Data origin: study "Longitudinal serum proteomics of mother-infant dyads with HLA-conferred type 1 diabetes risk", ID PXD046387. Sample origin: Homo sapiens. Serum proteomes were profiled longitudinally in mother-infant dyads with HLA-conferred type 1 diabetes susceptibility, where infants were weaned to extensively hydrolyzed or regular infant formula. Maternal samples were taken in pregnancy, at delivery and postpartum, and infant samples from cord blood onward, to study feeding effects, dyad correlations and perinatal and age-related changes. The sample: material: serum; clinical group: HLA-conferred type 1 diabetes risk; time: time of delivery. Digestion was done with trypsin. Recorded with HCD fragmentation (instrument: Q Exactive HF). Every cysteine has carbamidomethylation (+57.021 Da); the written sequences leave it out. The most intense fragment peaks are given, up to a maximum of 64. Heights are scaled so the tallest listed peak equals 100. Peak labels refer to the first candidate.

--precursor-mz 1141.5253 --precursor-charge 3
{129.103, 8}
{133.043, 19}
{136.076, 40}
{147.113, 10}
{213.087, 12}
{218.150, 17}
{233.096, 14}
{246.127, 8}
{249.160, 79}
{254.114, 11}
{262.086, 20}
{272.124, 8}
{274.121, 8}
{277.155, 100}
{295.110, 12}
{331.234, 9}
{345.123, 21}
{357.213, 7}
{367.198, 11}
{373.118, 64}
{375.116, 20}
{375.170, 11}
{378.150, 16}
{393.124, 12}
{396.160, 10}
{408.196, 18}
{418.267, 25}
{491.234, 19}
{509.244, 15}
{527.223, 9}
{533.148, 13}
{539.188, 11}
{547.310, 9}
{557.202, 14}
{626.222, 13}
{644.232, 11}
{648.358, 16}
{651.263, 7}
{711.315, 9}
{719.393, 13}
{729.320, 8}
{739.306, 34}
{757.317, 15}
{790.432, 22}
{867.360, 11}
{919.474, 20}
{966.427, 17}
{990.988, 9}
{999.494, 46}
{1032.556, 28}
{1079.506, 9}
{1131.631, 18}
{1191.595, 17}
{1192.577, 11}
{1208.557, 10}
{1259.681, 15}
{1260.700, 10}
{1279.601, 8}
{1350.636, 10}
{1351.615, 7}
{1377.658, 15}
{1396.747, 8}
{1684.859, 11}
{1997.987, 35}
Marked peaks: 129.103 y1-H2O; 133.043 Imm-C(cam); 136.076 Imm-Y; 147.113 y1; 213.087 int(PD); 218.150 y2; 233.096 int(MT); 249.160 a2; 254.114 int(PSS-H2O); 262.086 int(TC); 272.124 int(PSS); 277.155 b2; 295.110 int(YM); 331.234 y3; 345.123 int(CPS); 373.118 int(CPD); 375.116 int(MTC-H2O); 378.150 int(YMT-H2O); 393.124 int(MTC); 396.160 int(YMT); 408.196 b3; 418.267 y4; 491.234 b4-H2O; 509.244 b4; 533.148 int(CPDC); 547.310 y5; 557.202 int(PDCPS); 644.232 int(PDCPSS); 648.358 y6; 651.263 b5-H2O; 719.393 y7; 790.432 y8; 919.474 y9; 990.988 y19-NH3 2+; 999.494 y19 2+; 1032.556 y10; 1131.631 y11; 1191.595 y23 2+; 1259.681 y12; 1377.658 y26 2+; 1396.747 y13; 1684.859 y16; 1997.987 y19
Best hit: IYMTCPDCPSSIPTDSSNHQVLEAATESLAK
Certainty: secure
Modifications: only the fixed ones; Elemental formula: C143H228N38O53S3; Theoretical neutral mass: 3421.5476 Da; Stretches of unproven order: I1-Y2, P6-C8, P9-I12, P13-D15, S16-N18